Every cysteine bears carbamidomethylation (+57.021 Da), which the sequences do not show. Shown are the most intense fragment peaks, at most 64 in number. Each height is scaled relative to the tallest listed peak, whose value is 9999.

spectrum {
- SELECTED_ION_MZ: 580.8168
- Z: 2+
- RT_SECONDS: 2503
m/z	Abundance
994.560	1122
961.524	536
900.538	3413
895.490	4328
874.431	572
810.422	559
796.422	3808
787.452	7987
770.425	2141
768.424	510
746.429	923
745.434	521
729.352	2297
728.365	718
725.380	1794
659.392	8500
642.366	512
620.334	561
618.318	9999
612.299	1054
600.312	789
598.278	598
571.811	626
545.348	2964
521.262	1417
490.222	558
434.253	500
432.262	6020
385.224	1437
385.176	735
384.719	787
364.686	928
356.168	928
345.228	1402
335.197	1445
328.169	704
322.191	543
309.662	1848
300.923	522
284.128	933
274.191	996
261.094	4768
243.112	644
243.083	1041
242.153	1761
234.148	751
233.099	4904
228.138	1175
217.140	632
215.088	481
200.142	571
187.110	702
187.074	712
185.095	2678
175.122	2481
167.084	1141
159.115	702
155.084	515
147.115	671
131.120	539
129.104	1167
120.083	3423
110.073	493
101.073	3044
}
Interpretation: EMIQNISAVR - 0.99
Mods: none
Monoisotopic mass: 1159.6019 Da
Precursor error: +14.7 ppm
Intensity explained: 51%
Bond coverage: 8 of 9
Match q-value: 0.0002
Order not shown by the fragments: E1-M2
Ion assignments: 101.073 [immonium Q] | 175.122 [y1] | 200.142 [internal NI-CO] | 228.138 [internal NI] | 233.099 [a2] | 242.153 [internal IQ] | 243.083 [b2-H2O] | 243.112 [internal QN] | 261.094 [b2] | 274.191 [y2] | 345.228 [y3] | 356.168 [b3-H2O] | 385.224 [y7-H2O^2+] | 432.262 [y4] | 545.348 [y5] | 571.811 [p-H2O^2+] | 598.278 [b5-H2O] | 642.366 [y6-NH3] | 659.392 [y6] | 770.425 [y7-NH3] | 787.452 [y7] | 900.538 [y8]

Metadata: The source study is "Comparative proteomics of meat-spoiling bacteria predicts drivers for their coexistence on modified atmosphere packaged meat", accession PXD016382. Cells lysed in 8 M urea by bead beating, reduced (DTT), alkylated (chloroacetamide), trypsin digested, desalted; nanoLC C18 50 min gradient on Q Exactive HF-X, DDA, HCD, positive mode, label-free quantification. Enzyme used for proteolysis: trypsin. MS/MS on Q Exactive HF-X, fragmentation by HCD.